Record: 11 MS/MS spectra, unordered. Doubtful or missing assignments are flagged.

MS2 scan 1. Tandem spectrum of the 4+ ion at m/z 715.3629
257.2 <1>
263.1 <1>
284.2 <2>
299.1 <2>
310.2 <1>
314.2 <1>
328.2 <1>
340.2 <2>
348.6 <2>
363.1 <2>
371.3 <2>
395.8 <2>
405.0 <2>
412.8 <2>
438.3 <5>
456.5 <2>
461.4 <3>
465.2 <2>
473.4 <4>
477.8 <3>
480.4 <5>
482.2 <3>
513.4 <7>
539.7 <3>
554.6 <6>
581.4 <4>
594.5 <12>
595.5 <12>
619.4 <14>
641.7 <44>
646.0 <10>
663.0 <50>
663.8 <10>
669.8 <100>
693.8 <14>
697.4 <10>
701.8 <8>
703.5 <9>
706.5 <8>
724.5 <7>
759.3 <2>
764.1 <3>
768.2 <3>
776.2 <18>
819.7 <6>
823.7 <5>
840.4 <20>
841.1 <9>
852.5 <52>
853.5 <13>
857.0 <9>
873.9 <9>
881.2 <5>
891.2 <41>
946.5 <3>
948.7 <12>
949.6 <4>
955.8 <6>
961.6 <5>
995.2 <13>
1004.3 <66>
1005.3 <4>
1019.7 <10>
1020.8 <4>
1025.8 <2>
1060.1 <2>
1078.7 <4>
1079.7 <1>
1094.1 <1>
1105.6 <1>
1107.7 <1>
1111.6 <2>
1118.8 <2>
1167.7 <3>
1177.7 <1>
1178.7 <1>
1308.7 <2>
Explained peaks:
ion	m/z
y4	438.3
y7^2 +SFK[Label:13C(6)15N(2)]	405.0
y8^2 +H	473.4
y10^2 +EY	619.4
y11^2 +S	663.0
y13^2 +LL	776.2
y15^2 +TE	891.2
y15^3	594.5
y16^2 +E	955.8
y17^2 +P	1004.3
y17^3	669.8
b4	480.4
b6 +DE	724.5
b7 +Q	852.5
b9^2 +PE	539.7
y6-18	703.5
y16-18^2	946.5
y17-18^2	995.2
b11-18^2	646.0
b16-18^2	948.7
y14^2 or b21^3	840.4
b7 M+1	853.5
Leading candidate: AR[Label:13C(6)15N(4)]EIDEQPETELLSEYHSFK[Label:13C(6)15N(2)]PVGR[Label:13C(6)15N(4)]
Probability: 99%
Modifications: a heavy SILAC label on R2, a heavy SILAC label on K20 and a heavy SILAC label on R24; Protein: DNA-directed RNA polymerase subunit omega (rpoZ, P66725)

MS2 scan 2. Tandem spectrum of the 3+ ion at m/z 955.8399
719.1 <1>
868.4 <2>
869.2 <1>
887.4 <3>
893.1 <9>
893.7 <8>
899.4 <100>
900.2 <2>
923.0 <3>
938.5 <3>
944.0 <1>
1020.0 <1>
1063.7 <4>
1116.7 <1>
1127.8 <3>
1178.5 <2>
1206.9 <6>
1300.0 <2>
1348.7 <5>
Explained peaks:
ion	m/z
y17^2	868.4
y21^2	1063.7
y22^2 +Q	1127.8
y23^2 +T	1178.5
y24^2 +G	1206.9
y26^2 +PW	1348.7
y26^3	899.4
y27^3 +A	923.0
y26-18^3	893.1
Leading candidate: VAPWGTQSTTTPTTPSK[Label:13C(6)15N(2)]PTTPSK[Label:13C(6)15N(2)]PSTGK[Label:13C(6)15N(2)]
Probability: 90%
Modifications: a heavy SILAC label on K17, a heavy SILAC label on K23 and a heavy SILAC label on K28; Protein: Bifunctional autolysin (atl, A0A0H3K7X7)

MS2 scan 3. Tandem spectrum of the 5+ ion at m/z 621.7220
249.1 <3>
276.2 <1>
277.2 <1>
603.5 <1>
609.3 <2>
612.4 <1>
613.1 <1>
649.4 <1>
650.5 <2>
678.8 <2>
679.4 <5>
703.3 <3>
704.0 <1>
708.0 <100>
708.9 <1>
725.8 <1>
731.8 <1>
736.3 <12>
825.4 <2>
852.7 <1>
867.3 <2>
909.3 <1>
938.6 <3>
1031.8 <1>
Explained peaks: none
Leading candidate: unidentified

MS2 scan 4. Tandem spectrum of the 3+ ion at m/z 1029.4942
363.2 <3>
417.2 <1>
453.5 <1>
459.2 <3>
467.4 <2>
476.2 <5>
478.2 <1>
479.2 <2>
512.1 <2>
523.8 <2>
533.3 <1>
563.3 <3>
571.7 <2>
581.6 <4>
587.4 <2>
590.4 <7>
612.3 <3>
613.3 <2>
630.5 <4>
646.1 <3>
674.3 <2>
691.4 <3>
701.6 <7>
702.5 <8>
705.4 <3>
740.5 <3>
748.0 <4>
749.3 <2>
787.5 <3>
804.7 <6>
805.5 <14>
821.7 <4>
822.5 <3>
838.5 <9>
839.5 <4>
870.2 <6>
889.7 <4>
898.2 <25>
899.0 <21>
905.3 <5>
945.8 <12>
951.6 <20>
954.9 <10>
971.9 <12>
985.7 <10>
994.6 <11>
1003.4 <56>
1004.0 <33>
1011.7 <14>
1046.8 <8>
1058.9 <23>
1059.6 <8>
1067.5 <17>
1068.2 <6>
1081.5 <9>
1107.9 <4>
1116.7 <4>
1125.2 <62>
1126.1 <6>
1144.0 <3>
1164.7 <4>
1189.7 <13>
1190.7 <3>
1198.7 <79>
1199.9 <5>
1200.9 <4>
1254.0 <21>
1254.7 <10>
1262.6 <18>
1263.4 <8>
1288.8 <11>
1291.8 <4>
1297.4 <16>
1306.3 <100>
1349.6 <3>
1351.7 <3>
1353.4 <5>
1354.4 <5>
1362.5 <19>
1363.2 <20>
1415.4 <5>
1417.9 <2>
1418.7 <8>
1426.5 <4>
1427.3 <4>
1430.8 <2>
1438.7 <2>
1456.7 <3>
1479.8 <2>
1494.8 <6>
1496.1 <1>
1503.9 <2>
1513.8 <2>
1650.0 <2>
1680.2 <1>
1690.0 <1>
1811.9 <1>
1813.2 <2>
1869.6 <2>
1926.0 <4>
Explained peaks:
ion	m/z
y4	533.3
y5 +G	590.4
y6 +D	705.4
y9 +IEV	1046.8
y13	1494.8
y13^2	748.0
y14^2 +N[Deamidated]	805.5
y15^2 +E	870.2
y18^2 +PIG	1003.4
y19^2 +Q	1067.5
y20^2 +D	1125.2
y21^2 +F	1198.7
y22^2 +Q	1262.6
y23^2 +S	1306.3
y24^2 +I	1362.5
y25^3 +Q	951.6
b3 +AYQ	363.2
b4 +I	476.2
b5 +S	563.3
b6 +Q	691.4
b7 +F	838.5
b9 +DQ	1081.5
b11 +PI	1291.8
b17	1926.0
b26^2	1456.7
y7-17	787.5
y18-18^2	994.6
y21-18^2	1189.7
b4-17	459.2
b6-17	674.3
y16^2 or b16-18^2	898.2
y17^2 or b17-18^2	954.9
y19-18^2 or y19-17^2	1058.9
y22-18^2 or y22-17^2	1254.0
y23-18^2 or y23-17^2	1297.4
b7 M+1	839.5
Leading candidate: AYQISQFDQPIGEN[Deamidated]GYIDIEVDGETKR
Probability: 95%
Modifications: deamidation on N14; Protein: Aspartyl/glutamyl-tRNA(Asn/Gln) amidotransferase subunit B (gatB, A6QIC7)

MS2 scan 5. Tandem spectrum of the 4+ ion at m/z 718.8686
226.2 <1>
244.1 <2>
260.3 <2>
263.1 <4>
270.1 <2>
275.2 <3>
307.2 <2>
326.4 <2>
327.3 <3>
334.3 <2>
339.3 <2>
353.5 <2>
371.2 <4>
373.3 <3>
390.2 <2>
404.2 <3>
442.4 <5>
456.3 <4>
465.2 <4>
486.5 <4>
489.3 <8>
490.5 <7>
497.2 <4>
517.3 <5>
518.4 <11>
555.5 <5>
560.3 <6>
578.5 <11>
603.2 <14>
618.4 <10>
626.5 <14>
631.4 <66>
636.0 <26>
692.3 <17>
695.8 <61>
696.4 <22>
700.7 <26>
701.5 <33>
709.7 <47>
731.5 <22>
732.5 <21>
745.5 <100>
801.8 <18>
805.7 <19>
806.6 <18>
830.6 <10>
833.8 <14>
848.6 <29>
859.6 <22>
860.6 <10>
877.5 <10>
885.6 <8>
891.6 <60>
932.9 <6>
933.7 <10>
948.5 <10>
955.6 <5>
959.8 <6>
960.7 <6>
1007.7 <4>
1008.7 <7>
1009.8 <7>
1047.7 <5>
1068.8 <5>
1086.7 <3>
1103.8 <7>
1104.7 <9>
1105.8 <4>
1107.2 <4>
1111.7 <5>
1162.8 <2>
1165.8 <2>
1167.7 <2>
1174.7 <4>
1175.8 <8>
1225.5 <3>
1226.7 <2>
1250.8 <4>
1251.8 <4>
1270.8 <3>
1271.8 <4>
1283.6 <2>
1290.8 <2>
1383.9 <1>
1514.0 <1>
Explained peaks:
ion	m/z
y11^2	603.2
y12^2 +G	631.4
y13^2 +E	695.8
y14^2 +V	745.5
y15^2 +I	801.8
y16^2 +D	859.6
y17^2 +F	932.9
y22^3	805.7
y24^3 +EE	891.6
b10^2	578.5
b11 +D	1270.8
b11^2	636.0
b12^2 +I	692.3
y23^3 or y8-18	848.6
Leading candidate: SLEEGQK[Label:13C(6)15N(2)]VEFDIVEGDR[Label:13C(6)15N(4)]GEQAANVVK[Label:13C(6)15N(2)]
Probability: 99%
Modifications: a heavy SILAC label on K7, a heavy SILAC label on R17 and a heavy SILAC label on K26; Protein: Cold shock protein CspA (cspC, A0A0H3K7M2)

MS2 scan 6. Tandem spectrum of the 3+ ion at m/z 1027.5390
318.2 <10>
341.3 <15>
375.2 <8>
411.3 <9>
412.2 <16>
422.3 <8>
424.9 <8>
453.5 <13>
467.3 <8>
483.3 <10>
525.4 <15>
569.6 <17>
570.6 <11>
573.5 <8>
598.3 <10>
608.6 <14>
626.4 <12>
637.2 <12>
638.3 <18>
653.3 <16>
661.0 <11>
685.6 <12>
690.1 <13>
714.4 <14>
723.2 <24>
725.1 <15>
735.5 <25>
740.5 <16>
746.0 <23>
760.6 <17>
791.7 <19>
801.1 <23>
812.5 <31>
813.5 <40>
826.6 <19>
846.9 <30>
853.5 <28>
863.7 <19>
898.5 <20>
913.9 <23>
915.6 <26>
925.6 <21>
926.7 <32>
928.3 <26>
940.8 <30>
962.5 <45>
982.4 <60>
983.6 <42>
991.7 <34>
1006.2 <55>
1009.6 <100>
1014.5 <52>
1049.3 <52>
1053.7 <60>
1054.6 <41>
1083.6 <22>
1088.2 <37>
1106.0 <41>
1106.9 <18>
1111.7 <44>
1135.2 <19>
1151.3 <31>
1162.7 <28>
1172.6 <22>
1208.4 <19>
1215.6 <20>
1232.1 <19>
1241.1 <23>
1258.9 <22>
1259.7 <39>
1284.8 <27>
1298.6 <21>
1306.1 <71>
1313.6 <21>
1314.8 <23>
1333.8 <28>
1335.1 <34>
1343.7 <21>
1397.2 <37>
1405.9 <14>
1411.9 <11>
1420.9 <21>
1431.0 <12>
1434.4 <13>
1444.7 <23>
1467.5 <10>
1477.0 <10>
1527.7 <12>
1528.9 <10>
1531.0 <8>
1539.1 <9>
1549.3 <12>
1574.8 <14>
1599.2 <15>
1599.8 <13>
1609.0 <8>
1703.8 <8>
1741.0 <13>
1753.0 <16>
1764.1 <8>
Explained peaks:
ion	m/z
y3 +VEK	375.2
y22^2	1162.7
b24^2	1232.1
b20-18^2	1006.2
b26-18^2	1343.7
y21^2 or b22-18^2	1106.0
Leading candidate: QNEAIQAITATQTSATQAVTAEFSKIVEK picked at isotope +2
Probability: 50%

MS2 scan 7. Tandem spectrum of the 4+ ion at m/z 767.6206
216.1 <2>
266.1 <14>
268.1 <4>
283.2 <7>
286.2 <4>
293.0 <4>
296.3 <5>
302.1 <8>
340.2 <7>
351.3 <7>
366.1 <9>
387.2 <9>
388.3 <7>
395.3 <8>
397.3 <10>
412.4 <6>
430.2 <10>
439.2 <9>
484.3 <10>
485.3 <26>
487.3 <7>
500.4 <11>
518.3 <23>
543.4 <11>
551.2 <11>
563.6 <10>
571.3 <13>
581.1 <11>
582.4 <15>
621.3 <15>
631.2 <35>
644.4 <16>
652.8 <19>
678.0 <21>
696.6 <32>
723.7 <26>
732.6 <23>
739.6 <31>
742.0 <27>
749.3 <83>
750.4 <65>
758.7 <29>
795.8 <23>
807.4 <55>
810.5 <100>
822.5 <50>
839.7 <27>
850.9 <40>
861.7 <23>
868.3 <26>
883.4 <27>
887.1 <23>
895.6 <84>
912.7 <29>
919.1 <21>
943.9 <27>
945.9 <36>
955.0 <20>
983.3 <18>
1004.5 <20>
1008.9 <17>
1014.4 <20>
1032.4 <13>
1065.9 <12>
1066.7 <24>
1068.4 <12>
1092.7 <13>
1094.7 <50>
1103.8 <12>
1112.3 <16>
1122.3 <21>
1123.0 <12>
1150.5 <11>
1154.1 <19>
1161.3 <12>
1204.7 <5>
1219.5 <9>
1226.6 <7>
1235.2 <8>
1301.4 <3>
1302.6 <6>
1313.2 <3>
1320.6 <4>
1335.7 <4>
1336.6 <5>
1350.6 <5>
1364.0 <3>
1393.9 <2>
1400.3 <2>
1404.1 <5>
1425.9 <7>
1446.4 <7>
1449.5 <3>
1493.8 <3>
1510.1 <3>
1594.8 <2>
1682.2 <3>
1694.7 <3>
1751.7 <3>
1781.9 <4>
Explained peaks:
ion	m/z
y3 +SDR[Label:13C(6)15N(4)]	387.2
y4 +M	518.3
y5 +L	631.2
y12	1393.9
y14^2 +PE	810.5
y16^2 +GL	895.6
y17^2 +T	945.9
b5	543.4
b11	1335.7
b19^2	1112.3
b21^2 +TI	1219.5
y2-17	283.2
y20-18^2	1161.3
Leading candidate: DAQNNWDFWTGLPEALHQVTILMSDR[Label:13C(6)15N(4)]
Probability: 80%

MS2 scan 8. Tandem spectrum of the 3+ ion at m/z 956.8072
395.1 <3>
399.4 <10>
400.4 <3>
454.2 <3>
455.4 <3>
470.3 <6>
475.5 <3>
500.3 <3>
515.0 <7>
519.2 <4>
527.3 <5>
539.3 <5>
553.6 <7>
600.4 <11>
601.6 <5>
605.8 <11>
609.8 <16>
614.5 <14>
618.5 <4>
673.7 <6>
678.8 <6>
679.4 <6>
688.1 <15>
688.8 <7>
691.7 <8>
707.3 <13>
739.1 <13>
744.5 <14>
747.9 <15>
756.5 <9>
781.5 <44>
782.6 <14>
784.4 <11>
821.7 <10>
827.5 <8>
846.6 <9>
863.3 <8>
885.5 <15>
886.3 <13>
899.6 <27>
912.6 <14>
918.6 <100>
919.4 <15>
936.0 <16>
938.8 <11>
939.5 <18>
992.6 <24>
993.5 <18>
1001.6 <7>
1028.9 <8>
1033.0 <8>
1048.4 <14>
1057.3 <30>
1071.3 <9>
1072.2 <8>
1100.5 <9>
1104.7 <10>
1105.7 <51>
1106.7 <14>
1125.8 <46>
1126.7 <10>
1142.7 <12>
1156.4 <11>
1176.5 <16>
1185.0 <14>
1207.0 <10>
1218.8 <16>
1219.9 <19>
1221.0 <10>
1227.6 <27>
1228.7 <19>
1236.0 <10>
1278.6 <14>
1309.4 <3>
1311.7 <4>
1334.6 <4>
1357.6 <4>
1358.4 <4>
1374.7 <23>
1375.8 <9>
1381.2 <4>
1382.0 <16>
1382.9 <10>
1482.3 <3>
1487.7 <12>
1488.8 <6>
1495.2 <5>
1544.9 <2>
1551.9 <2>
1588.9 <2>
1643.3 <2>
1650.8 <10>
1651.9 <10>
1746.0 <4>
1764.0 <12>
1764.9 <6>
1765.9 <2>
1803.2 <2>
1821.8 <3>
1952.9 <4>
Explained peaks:
ion	m/z
y3 +PFK[Label:13C(6)15N(2)]	399.4
y7	781.5
y10 +GMK[Label:13C(6)15N(2)]	1105.7
y11 +I	1218.8
y12 +Y	1382.0
y12^2	691.7
y13^2 +I	747.9
y14^2 +F	821.7
y16^3 +GV	600.4
y18^2 +AD	992.6
y19^2 +E	1057.3
y20^2 +H	1125.8
y21^2 +T	1176.5
y25^3	918.6
b7	756.5
b8 +E	885.5
b12	1227.6
b12^2	614.5
b13 +F	1374.7
b13^2	688.1
b14 +I	1487.7
b14^2	744.5
b15 +Y	1650.8
b16 +I	1764.0
b23^2	1236.0
y13-18^2	739.1
b5-18	500.3
a11	1100.5
y3 M+1	400.4
y7 M+1	782.6
y10 M+1	1106.7
b12 M+1	1228.7
b13 M+1	1375.8
y12 M+1	1382.9
b14 M+1	1488.8
b15 M+1	1651.9
b16 M+1	1764.9
Leading candidate: DGSEETHEADGVFIYIGMK[Label:13C(6)15N(2)]PLTAPFK[Label:13C(6)15N(2)]
Probability: 99%
Modifications: a heavy SILAC label on K19 and a heavy SILAC label on K26; Protein: Thioredoxin reductase (trxB, P66010)

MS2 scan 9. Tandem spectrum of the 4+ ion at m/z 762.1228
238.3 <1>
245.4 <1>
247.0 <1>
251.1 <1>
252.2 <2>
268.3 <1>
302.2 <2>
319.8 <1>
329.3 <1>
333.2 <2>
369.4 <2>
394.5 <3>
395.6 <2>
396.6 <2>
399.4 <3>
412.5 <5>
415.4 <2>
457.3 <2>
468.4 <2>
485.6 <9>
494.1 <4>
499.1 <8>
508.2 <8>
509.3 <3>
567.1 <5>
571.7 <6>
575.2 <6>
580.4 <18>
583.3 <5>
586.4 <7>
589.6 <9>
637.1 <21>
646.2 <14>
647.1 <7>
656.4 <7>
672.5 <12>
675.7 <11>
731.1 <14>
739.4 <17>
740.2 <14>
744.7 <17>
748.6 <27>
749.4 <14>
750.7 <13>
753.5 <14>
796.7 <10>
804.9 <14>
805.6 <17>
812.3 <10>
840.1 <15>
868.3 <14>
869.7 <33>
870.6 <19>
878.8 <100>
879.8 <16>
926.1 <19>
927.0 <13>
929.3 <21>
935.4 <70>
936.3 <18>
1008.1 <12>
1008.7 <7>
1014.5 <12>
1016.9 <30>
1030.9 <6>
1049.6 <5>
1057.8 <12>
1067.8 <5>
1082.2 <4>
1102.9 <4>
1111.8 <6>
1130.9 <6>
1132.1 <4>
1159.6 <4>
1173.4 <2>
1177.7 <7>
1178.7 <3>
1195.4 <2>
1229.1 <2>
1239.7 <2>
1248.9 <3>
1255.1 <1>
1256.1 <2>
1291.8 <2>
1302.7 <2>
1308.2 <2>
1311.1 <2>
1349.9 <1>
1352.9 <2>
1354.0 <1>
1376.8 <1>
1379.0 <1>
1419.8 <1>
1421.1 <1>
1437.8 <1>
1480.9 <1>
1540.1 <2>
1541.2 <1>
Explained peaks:
ion	m/z
y3 +IFK[Label:13C(6)15N(2)]	415.4
y12^2	748.6
y13^2 +L	804.9
y14^2 +F	878.8
y15^2 +L	935.4
y16^2 +Y	1016.9
b5	656.4
b7^2 +QE	457.3
b8 +T	1014.5
b8^2	508.2
b9^2 +Y	589.6
b10^2 +L	646.2
b13^2 +FLQ	840.1
y5-17	583.3
y12-18^2	739.4
y14-18^2	869.7
y15-18^2	926.1
b9-18	1159.6
Leading candidate: FNK[Label:13C(6)15N(2)]EEQETYLFLQQHNSDWANIFK[Label:13C(6)15N(2)]
Probability: 99%
Modifications: a heavy SILAC label on K3 and a heavy SILAC label on K24; Protein: Aerobactin biosynthesis IucA/IucC family protein (NWMN_2082, A0A0H3K9S8)

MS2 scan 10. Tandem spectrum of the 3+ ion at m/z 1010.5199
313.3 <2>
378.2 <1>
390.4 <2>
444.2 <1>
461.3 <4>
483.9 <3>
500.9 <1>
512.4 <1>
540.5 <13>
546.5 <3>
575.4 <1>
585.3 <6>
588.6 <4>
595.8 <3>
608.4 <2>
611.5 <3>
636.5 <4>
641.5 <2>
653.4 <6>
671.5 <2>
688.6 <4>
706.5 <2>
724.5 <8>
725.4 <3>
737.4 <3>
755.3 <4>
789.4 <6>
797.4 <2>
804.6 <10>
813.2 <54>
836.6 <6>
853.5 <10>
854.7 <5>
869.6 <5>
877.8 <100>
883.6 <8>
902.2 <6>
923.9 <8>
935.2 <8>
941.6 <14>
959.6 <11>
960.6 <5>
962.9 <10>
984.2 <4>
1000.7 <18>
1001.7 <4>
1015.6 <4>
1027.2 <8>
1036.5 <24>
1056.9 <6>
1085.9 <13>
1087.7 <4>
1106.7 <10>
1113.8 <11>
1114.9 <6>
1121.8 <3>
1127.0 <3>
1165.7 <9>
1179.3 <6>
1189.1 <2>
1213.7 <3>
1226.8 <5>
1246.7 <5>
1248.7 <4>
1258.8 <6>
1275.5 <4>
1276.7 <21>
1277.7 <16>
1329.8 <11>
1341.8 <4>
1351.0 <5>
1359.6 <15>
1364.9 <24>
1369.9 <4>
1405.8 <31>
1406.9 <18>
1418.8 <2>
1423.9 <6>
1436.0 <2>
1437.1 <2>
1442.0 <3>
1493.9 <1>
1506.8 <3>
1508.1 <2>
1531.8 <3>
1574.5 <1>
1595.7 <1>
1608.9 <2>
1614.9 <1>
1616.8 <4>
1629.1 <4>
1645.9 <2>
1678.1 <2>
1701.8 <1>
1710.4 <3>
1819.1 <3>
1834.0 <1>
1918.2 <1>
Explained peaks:
ion	m/z
y4	540.5
y5 +I	653.4
y6 +A	724.5
y7 +E	853.5
y8 +F	1000.7
y9 +L	1113.8
y14^2	813.2
y15^2 +E	877.8
y17^2 +GI	962.9
y18^2 +F	1036.5
y19^2 +V	1085.9
b8	789.4
b10 +AV	959.6
b11 +F	1106.7
b13 +GI	1276.7
b14 +E	1405.8
b16 +PN	1616.8
b20^2	1015.6
b23^2 +FEA	1189.1
b26^2 +INL	1359.6
y5-17	636.5
y7-17	836.6
y18-18^2	1027.2
b10-18	941.6
b13-18	1258.8
y6 M+1	725.4
b10 M+1	960.6
y8 M+1	1001.7
y9 M+1	1114.9
b13 M+1	1277.7
b14 M+1	1406.9
Leading candidate: SGSIELSDAVFGIEPNNSVLFEAINLQR[Label:13C(6)15N(4)]
Probability: 99%
Modifications: a heavy SILAC label on R28; Protein: Large ribosomal subunit protein uL4 (rplD, A6QJ91)

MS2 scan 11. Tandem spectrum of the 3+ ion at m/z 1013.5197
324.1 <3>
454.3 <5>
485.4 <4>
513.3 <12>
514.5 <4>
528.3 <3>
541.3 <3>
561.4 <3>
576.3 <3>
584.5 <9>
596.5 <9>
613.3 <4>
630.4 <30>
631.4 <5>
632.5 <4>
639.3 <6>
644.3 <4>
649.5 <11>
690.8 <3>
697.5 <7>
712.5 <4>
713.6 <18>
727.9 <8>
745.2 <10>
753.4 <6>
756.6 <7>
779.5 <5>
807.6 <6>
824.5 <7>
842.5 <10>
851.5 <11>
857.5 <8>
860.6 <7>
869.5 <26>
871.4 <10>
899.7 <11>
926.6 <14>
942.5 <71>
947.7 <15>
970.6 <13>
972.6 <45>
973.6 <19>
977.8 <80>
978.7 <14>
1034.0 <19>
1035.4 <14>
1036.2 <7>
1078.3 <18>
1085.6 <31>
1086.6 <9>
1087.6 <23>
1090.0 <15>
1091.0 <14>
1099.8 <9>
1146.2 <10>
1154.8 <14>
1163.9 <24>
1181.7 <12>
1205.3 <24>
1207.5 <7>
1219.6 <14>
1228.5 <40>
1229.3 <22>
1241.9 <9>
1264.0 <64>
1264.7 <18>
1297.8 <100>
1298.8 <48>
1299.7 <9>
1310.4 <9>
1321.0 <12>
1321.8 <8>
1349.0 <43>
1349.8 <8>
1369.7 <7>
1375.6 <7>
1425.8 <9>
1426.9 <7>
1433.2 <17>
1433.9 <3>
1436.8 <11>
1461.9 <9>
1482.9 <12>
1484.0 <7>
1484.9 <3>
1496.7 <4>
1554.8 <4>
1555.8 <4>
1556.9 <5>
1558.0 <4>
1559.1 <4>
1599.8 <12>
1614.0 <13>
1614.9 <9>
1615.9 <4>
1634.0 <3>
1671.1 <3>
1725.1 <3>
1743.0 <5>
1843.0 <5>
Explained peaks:
ion	m/z
y5	630.4
y8 +NLD	972.6
y9 +D	1087.6
y11 +PI	1297.8
y11^2	649.5
y12 +K	1425.8
y13 +M	1556.9
y17^2	977.8
y18^2 +N[Deamidated]	1035.4
y20^2 +EQ	1163.9
y21^2 +E	1228.5
y22^2 +A	1264.0
y24^2 +GL	1349.0
y25^3 +K	942.5
b5	513.3
b6 +A	584.5
b8 +EE	842.5
b9 +Q	970.6
b10 +N[Deamidated]	1085.6
b13 +GVQ	1369.7
b14 +L	1482.9
b15 +M	1614.0
b15^2	807.6
b16^2 +K	871.4
b19^2 +PID	1034.0
b22^2 +NLD	1205.3
b26^2	1433.2
y20-18^2	1154.8
b8-18	824.5
a5	485.4
y12^2 or b7	713.6
y15^2 or y24^3	899.7
y5 M+1	631.4
y8 M+1	973.6
b10 M+1	1086.6
y11 M+1	1298.8
y12 M+1	1426.9
b14 M+1	1484.0
y13 M+1	1558.0
b15 M+1	1614.9
Leading candidate: VDKGLAEEQN[Deamidated]GVQLMKPIDNLDNLLDR
Probability: 98%
Modifications: deamidation on N10; Protein: Fructose-bisphosphate aldolase class 1 (fda, A6QK93)

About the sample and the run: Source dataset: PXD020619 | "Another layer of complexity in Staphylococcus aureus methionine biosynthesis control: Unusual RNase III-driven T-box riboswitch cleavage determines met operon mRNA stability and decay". This sample is of Staphylococcus aureus subsp. aureus str. Newman origin. Glass-bead lysis, TCEP reduction, iodoacetamide alkylation, tryptic in-solution digest, C18 ZipTip desalting; nanoLC (20 cm C18, 180 min acetonitrile gradient) on Orbitrap Elite/Velos Pro, full scan at 60,000 resolution, top-20 CID MS/MS in ion trap. Digestion: trypsin. Expect fragment mass errors of up to 0.5 m/z.